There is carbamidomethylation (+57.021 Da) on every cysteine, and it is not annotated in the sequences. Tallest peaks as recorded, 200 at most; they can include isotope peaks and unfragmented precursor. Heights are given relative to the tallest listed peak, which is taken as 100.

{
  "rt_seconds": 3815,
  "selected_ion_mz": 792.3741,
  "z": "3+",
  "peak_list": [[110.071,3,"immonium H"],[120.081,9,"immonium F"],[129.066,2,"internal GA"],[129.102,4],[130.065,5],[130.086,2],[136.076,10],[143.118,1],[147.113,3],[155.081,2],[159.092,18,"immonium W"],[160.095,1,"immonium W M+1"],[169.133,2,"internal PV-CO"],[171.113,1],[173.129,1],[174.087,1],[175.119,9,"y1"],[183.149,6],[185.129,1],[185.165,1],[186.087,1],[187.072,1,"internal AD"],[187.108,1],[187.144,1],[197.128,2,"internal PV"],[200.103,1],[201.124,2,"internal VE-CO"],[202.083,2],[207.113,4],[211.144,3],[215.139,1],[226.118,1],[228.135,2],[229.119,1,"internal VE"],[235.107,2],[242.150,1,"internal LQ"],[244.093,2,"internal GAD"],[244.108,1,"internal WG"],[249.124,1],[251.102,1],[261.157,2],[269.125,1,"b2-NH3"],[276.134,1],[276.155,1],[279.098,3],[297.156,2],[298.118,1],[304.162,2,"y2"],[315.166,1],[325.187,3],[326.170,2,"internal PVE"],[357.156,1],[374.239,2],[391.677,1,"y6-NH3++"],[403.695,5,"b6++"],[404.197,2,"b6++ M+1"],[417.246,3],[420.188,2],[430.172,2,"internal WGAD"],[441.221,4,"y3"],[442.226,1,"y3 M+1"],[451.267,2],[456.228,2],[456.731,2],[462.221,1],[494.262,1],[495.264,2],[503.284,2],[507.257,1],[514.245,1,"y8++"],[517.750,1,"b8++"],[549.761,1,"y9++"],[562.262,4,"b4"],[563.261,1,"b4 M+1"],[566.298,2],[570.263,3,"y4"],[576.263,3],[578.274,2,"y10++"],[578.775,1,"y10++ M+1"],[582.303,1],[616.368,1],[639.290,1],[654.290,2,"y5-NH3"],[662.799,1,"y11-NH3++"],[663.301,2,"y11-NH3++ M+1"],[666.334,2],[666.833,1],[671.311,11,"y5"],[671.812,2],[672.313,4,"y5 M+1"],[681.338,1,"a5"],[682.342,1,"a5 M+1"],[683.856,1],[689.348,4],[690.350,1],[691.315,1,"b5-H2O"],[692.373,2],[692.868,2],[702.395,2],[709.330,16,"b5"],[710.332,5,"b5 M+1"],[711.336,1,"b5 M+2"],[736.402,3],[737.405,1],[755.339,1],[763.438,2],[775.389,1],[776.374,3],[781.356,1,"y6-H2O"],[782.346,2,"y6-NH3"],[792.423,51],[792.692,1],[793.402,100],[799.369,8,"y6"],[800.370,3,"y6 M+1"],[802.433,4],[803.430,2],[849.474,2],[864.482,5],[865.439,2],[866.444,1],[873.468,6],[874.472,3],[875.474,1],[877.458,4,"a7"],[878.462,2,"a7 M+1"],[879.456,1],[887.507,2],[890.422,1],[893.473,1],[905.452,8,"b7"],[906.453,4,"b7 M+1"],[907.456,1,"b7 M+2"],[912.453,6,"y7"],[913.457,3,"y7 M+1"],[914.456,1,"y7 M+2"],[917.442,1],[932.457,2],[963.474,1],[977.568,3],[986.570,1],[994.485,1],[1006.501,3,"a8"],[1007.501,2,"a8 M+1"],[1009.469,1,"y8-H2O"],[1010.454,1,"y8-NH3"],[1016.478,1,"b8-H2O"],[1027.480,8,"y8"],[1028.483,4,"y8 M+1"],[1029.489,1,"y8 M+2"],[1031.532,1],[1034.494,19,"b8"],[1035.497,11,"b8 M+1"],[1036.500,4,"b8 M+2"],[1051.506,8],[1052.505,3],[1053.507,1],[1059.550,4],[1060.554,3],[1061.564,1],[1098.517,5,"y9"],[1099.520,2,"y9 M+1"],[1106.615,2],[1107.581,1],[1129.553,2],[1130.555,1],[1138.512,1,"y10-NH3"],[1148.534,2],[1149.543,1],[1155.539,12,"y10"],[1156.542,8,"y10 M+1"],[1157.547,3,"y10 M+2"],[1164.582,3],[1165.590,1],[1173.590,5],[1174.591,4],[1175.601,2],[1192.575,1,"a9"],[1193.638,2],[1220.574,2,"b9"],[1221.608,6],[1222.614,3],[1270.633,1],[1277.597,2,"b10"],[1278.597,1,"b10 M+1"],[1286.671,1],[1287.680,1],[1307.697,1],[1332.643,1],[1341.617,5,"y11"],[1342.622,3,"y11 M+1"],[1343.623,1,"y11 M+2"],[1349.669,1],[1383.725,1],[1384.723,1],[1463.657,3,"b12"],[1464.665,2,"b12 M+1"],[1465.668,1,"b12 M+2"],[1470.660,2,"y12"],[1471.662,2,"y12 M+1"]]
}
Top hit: ERFEFPVEWGADLQTEHER
Certainty: very high
Runners-up: none found
PTMs: none | Elemental formula: C106H151N29O34 | Cleavages seen: 15 of 18 | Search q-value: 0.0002

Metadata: The digestion used trypsin. Instrument: Orbitrap Exploris 480, HCD.